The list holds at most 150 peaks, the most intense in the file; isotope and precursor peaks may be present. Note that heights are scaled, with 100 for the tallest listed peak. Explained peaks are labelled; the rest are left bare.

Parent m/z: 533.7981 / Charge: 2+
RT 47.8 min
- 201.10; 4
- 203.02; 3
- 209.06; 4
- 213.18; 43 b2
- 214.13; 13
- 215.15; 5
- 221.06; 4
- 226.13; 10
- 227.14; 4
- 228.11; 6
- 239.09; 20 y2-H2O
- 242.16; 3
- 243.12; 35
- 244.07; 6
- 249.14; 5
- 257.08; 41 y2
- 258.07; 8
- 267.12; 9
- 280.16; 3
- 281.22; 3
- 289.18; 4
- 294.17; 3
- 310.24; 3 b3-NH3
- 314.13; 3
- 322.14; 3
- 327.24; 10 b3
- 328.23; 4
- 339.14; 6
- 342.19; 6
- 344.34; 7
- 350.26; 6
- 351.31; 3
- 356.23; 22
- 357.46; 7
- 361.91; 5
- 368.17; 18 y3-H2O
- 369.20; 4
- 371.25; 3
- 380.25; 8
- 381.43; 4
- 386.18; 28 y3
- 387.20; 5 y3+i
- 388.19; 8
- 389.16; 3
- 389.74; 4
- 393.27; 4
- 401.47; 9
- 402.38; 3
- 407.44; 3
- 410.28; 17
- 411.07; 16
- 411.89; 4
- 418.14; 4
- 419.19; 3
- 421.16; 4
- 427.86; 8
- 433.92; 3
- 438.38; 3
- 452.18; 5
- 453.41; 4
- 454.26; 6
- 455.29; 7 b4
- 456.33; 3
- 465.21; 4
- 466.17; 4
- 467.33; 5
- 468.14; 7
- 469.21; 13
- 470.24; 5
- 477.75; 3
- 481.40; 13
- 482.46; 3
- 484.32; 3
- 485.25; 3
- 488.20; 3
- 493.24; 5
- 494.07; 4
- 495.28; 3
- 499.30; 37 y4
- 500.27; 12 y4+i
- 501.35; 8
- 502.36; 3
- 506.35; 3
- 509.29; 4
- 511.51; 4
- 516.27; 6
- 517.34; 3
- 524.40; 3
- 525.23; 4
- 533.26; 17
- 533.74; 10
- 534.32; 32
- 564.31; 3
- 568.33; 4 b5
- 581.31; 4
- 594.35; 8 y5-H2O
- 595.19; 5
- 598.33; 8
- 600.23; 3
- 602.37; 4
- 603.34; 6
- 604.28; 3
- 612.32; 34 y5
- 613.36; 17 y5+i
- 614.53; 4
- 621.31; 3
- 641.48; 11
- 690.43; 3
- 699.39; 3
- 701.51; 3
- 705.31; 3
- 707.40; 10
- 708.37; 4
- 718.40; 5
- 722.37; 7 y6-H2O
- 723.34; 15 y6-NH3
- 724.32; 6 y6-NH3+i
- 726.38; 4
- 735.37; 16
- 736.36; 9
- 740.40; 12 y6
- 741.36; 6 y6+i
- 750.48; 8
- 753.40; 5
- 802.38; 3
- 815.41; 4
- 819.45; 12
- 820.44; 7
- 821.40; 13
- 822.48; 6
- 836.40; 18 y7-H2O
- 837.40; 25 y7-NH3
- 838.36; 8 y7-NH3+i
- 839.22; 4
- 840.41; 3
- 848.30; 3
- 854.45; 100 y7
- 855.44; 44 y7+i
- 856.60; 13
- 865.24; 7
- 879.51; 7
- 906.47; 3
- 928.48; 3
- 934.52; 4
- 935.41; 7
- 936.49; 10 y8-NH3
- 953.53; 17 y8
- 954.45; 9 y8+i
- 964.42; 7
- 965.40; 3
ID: LVNQLLEHT
Reliability: 99%
Precursor mass error: -0.2 ppm | Organism: Arabidopsis thaliana | Peptide ends: one end was not made by the enzyme

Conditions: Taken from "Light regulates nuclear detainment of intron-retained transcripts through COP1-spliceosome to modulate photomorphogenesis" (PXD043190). Species: Arabidopsis thaliana. Conditions of this sample: genotype: DCS6 overexpression (YFP tag); treatment: immunoprecipitation bait DCS6 (YFP tag). Cleaved with trypsin. Instrument: Orbitrap Fusion (fragmentation by HCD). Fragment m/z values are accurate only to about 0.5.